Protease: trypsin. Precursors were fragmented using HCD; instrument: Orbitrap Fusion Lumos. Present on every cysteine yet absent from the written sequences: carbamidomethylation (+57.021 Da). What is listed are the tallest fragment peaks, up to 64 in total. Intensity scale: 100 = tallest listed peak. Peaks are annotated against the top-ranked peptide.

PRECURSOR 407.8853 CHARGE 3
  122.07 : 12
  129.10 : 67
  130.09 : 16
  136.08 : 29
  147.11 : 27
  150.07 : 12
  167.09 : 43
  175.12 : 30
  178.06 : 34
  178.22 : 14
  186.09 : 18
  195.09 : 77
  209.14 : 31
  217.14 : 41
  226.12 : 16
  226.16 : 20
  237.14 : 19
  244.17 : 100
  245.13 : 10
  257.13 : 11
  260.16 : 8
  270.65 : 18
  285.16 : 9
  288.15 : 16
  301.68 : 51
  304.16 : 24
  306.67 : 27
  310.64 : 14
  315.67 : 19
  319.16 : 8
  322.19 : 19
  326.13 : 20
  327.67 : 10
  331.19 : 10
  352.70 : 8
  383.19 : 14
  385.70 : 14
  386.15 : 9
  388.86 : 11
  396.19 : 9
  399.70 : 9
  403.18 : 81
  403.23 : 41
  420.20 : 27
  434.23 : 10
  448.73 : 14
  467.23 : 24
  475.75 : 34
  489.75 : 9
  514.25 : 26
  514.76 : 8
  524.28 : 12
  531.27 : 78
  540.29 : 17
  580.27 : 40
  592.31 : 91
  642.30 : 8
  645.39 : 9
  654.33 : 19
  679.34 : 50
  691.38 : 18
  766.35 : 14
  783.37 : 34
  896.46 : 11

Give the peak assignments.
147.11 y1 +K, 244.17 y2 +P, 592.31 y5 +GQY, 691.38 y6 +V, 288.15 b2 +RM, 403.18 b3 +D, 531.27 b4 +K, 315.67 b5 2+ +V, 489.75 b8 2+ +GQY, 129.10 y1-H2O, 130.09 y1-NH3, 226.16 y2-H2O, 386.15 b3-NH3, 514.25 b4-NH3, 257.13 b4-H2O 2+, 306.67 b5-H2O 2+, 399.70 b7-NH3 2+, 260.16 a2, 285.16 internal VGQ, 136.08 Y immonium

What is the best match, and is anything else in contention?
RMDKVGQYPK - very strong, 99%
Another precursor seems to contribute: GHMLENHVER (3+, m/z 407.86): 175.12 y1, 195.09 b2, 304.16 y2, 326.13 b3, 403.23 y3, 540.29 y4, 654.33 y5, 783.37 y6, 896.46 y7